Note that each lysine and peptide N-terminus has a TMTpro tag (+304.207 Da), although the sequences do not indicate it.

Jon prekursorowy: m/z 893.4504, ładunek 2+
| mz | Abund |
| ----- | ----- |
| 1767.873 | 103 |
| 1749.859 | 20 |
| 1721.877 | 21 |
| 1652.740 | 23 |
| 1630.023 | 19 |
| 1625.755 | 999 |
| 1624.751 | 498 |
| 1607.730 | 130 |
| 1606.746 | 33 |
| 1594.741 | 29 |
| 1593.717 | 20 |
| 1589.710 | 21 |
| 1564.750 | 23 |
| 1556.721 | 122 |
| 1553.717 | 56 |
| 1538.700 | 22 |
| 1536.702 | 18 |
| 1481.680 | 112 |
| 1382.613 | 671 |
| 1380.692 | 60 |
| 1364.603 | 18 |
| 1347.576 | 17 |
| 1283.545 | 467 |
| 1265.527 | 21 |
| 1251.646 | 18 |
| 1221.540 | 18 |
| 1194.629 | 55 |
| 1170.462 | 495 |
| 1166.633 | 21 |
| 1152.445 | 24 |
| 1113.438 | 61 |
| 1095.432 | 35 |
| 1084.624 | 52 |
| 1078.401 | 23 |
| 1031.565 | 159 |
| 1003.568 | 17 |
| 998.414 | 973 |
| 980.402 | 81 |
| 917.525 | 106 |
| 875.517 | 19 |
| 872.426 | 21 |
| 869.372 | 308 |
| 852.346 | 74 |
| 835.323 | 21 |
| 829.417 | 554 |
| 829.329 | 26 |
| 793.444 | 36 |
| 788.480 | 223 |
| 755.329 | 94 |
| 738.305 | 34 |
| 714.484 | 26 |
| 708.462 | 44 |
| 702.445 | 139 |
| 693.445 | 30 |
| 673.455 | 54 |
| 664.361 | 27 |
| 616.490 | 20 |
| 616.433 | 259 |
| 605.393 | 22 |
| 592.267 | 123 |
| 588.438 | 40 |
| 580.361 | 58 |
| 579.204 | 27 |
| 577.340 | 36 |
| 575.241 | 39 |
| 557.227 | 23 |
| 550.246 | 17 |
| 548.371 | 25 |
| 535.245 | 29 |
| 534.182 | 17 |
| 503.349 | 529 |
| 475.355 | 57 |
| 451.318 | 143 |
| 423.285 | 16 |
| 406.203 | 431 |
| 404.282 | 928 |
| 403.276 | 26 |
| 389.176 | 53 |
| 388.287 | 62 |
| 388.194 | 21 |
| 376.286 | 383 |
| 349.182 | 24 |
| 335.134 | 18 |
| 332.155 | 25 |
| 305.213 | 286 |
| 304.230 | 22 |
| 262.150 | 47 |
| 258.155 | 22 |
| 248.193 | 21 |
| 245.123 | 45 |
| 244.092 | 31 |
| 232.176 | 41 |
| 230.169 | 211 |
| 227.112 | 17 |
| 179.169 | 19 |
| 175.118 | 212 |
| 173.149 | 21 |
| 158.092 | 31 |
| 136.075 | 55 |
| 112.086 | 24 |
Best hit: VVIGDENYGEGSSR
Reliability: firm
Also possible: none close
Monoisotopic mass: 1784.8865 Da
Error: -0.2 ppm
Cleavages seen: 13 of 13
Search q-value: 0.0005
Organism: Mus musculus
Neutral mass: 1784.886 Da
Fragment annotation:
* 112.086 = R-17 immonium
* 136.075 = Y immonium
* 158.092 = y1-17
* 175.118 = y1
* 244.092 = int. EN
* 245.123 = y2-17
* 262.150 = y2
* 305.213 = intact tag
* 332.155 = y3-17
* 335.134 = int. NYG
* 349.182 = y3
* 376.286 = a1
* 388.194 = y4-18
* 389.176 = y4-17
* 404.282 = b1
* 406.203 = y4
* 475.355 = a2
* 503.349 = b2
* 535.245 = y5
* 557.227 = y10^2
* 575.241 = y6-17
* 588.438 = a3
* 592.267 = y6
* 616.433 = b3
* 673.455 = b4
* 738.305 = y7-17
* 755.329 = y7
* 788.480 = b5
* 852.346 = y8-17
* 869.372 = y8
* 917.525 = b6
* 980.402 = y9-18
* 998.414 = y9
* 1003.568 = a7
* 1031.565 = b7
* 1095.432 = y10-18
* 1113.438 = y10
* 1152.445 = y11-18
* 1166.633 = a8
* 1170.462 = y11
* 1194.629 = b8
* 1251.646 = b9
* 1265.527 = y12-18
* 1283.545 = y12
* 1364.603 = y13-18
* 1380.692 = b10
* 1382.613 = y13
* 1594.741 = b13-17

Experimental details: The biological source of the sample is Mus musculus. The sample: strain: C57BL/6J; genotype: wild type; mixed in run: ages 6, 15, 24 and 30 months. Proteins were digested with trypsin. Run on Orbitrap Fusion Lumos.